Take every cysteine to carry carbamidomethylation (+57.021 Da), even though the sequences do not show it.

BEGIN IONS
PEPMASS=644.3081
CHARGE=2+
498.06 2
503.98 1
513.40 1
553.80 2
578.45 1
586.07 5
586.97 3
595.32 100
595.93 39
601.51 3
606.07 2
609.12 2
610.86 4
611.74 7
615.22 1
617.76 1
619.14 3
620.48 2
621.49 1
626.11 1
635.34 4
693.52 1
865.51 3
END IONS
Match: T[Phospho]LKGDSQFGVR [85%]
Mods: phosphorylation on T1
Precursor mass error: -0.3 ppm
Cleavages seen: 1 of 10
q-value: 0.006
Order not shown by the fragments: T1-K3, G4-R11
Peak annotations: 865.51: y8 | 635.34: precursor-H2O^2

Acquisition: This one is from Arabidopsis thaliana. Sample conditions: material: guard cell protoplasts; extract: phosphopeptide enrichment (HAMMOC titania). The peptides result from digestion with trypsin. Data were collected on LTQ Orbitrap. Expect fragment mass errors of up to 0.5 m/z.